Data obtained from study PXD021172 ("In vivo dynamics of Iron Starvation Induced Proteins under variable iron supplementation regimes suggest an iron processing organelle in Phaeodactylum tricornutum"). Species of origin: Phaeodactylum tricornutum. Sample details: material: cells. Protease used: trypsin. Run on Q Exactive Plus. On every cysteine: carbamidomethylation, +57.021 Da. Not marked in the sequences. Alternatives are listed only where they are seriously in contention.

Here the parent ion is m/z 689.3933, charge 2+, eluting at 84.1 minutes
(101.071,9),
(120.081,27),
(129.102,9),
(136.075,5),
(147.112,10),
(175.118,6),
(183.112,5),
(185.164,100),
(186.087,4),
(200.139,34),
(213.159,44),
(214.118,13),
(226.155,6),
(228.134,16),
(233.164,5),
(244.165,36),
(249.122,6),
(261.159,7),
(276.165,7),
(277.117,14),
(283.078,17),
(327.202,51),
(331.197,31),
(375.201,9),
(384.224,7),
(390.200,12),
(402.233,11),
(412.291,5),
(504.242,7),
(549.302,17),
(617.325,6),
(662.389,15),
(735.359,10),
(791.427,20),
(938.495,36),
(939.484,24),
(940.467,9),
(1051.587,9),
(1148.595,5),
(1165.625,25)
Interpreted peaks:
ion	m/z
y1 +K	147.11
y2 +P	244.17
y3 +S	331.20
y4 +A	402.23
y5 +F	549.30
y6 +L	662.39
y7 +E	791.43
y8 +F	938.50
y9 +L	1051.59
y10 +N	1165.63
b2 +LV	213.16
b3 +N	327.20
y1-H2O	129.10
y2-H2O	226.16
y4-H2O	384.22
y10-NH3	1148.60
a2	185.16
int(NL-CO)	200.14
int(VN)	214.12
int(NL)	228.13
int(LF-CO)	233.16
int(FE-CO)	249.12
int(LF)	261.16
int(FE)	277.12
int(NLF)	375.20
int(LFE)	390.20
int(NLFE)	504.24
Imm-F	120.08
Candidate sequences:
- LVNLFELFASPK (99%)
Modified residues: none
Cleavages seen: 10 of 11
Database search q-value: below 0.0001
Protein: Protein HID1 (PTTT1_LOCUS30260, A0A8J9SBW7)
Organism: Phaeodactylum tricornutum
Residues whose order the peaks leave open: L1-V2